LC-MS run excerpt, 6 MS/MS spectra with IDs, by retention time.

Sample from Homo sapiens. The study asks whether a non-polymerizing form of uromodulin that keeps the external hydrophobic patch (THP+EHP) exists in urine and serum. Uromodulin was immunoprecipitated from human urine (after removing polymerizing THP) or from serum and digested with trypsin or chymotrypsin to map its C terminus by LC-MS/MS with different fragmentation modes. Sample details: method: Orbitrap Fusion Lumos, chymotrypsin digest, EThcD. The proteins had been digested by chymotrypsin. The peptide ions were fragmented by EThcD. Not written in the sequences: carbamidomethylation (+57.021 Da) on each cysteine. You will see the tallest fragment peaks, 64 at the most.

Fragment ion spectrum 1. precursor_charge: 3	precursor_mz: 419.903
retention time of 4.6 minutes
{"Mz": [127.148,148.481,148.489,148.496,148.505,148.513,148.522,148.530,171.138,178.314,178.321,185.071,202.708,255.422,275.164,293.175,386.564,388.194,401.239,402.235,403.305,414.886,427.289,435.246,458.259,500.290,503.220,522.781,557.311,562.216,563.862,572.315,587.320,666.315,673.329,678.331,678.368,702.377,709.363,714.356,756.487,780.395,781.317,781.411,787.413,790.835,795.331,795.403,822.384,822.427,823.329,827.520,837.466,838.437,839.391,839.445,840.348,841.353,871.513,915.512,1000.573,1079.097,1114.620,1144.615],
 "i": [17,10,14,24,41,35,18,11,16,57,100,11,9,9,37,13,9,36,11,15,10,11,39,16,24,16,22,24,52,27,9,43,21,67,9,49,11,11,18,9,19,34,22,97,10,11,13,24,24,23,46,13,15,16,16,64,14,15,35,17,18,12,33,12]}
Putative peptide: AGNQDKRKEVL (secure, 99%)
Monoisotopic mass: 1256.6837 Da; Order not fixed by the main ion series: A1-G2, K6-R7
Fragment assignments: 756.49 = z6, 871.51 = z7, 500.29 = z8²⁺, 557.31 = z9²⁺, 388.19 = c4, 503.22 = c5, 787.41 = c7, 915.51 = c8, 458.26 = c8²⁺, 522.78 = c9²⁺, 572.32 = c10²⁺, 1000.57 = z8+H, 1114.62 = z9+H

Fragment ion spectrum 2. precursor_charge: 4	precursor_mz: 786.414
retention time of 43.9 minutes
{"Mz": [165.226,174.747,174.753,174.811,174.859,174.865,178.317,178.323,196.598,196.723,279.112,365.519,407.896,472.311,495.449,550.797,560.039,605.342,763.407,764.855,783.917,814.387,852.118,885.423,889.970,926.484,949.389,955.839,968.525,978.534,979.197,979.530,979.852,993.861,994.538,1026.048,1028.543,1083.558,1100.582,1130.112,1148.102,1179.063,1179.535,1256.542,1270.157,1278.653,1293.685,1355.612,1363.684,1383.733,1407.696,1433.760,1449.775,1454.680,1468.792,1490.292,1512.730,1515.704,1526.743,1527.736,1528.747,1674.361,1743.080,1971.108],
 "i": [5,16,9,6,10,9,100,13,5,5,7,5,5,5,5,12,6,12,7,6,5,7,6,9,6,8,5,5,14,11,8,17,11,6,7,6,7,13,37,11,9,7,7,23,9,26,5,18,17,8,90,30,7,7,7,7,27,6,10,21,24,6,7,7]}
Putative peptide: TCVVAHEALPNRVTERTVDKSTGKPTLY (probable, 90%)
Monoisotopic mass: 3141.6241 Da; Order not fixed by the main ion series: T1-C2, V4-E7, L9-R12, V13-E15, T17-V18, K20-S21, T22-G23, K24-T26, L27-Y28
Fragment assignments: 605.34 = z5, 763.41 = z7, 978.53 = z9, 1293.69 = z12, 1449.78 = z13, 889.97 = z16²⁺, 1130.11 = z20²⁺, 1383.73 = z25²⁺, 279.11 = c2, 814.39 = c7, 885.42 = c8, 1026.05 = c18²⁺, 1083.56 = c19²⁺, 1270.16 = c23²⁺, 955.84 = c26³⁺

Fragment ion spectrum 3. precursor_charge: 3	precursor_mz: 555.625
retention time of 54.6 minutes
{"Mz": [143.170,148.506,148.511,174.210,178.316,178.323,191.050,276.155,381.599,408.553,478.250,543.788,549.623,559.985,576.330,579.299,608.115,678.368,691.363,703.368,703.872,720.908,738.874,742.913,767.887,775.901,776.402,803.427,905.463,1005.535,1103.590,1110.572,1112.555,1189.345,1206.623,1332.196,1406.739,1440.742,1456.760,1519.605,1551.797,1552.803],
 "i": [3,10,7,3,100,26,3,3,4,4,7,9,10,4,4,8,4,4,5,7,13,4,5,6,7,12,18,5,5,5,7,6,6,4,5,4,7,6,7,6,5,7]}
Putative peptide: HAHLSGADVVVTTTSGL (secure, 99%)
Monoisotopic mass: 1663.8529 Da; Order not fixed by the main ion series: H1-A2, H3-L4, S5-A7, D8-V9
Fragment assignments: 276.16 = y3, 478.25 = y5, 579.30 = y6, 678.37 = y7, 1206.62 = y13, 1456.76 = y15, 1440.74 = z15, 543.79 = b11²⁺, 738.87 = b15²⁺, 691.36 = c7, 905.46 = c9, 1103.59 = c11, 1406.74 = c14, 703.87 = c14²⁺, 775.90 = c16²⁺, 549.62 = prec-H2O³⁺, 776.40 = c16²⁺ isotope

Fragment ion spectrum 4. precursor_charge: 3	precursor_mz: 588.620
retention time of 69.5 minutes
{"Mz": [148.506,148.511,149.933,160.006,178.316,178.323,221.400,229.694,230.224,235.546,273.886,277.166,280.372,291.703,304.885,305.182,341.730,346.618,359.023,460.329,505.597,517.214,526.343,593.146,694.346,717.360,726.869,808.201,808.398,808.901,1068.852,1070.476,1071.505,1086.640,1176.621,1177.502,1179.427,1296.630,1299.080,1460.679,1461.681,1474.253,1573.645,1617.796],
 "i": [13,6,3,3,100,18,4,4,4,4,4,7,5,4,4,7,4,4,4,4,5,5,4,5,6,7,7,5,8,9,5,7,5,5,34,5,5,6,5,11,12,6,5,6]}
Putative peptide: VTSAPM(+15.99)PEPQAPGRYF (probable, 90%)
Monoisotopic mass: 1762.8349 Da; Order not fixed by the main ion series: V1-S3, A4-P7, E8-Q10, A11-G13
Fragment assignments: 694.35 = z6, 1460.68 = z13, 305.18 = c3, 717.36 = c7, 1071.51 = c10, 1296.63 = c13, 726.87 = c14²⁺, 808.40 = c15²⁺, 1461.68 = z13+H, 808.90 = c15²⁺ isotope

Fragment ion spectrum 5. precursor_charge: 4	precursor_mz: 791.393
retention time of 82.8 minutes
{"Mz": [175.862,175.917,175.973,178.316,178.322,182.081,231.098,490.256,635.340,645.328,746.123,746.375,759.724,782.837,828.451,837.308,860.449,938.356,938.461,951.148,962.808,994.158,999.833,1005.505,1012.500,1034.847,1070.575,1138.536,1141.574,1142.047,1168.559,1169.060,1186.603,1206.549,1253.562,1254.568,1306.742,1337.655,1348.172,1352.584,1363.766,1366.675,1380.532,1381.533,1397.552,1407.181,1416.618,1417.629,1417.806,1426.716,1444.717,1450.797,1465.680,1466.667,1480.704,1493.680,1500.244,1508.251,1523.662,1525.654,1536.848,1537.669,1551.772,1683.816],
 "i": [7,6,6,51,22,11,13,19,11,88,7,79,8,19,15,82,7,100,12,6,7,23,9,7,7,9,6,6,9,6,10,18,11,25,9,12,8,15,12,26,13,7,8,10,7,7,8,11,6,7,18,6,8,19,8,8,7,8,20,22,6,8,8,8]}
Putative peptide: MQRGQPLSPEKYVTSAPMPEPQAPGRYF (probable, 90%)
Monoisotopic mass: 3161.5427 Da; Order not fixed by the main ion series: Q2-G4, Q5-L7, S8-E10, Y12-S15, A16-G25
Fragment assignments: 1168.56 = z21²⁺, 1337.66 = z24²⁺, 1508.25 = z27²⁺, 999.83 = b27³⁺, 490.26 = c4, 828.45 = c7, 1141.57 = c10, 635.34 = c11²⁺, 860.45 = c15²⁺, 1348.17 = c25²⁺, 951.15 = c26³⁺, 1005.51 = c27³⁺, 1169.06 = z21²⁺ isotope

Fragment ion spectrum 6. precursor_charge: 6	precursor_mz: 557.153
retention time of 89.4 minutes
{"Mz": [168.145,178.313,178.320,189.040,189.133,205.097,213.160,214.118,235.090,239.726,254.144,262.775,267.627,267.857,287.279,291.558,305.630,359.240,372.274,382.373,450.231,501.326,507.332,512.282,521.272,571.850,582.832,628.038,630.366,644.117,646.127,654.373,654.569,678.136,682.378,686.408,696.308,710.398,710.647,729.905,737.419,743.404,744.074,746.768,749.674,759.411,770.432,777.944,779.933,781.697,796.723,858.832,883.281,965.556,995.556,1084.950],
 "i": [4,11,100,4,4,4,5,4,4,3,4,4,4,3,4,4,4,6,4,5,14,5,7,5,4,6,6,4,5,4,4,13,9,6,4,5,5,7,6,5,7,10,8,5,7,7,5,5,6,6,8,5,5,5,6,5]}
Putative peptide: VNKEIQNAVNGVKQIKTLIEKTNEERKTL (probable, 90%)
Monoisotopic mass: 3336.8729 Da; Order not fixed by the main ion series: V1-N2, E4-Q14, I15-K16, L18-N23, R26-L29
Fragment assignments: 737.42 = y12²⁺, 501.33 = z4, 630.37 = z5, 759.41 = z6, 779.93 = z13²⁺, 214.12 = b2, 359.24 = c3, 770.43 = c14²⁺, 628.04 = c17³⁺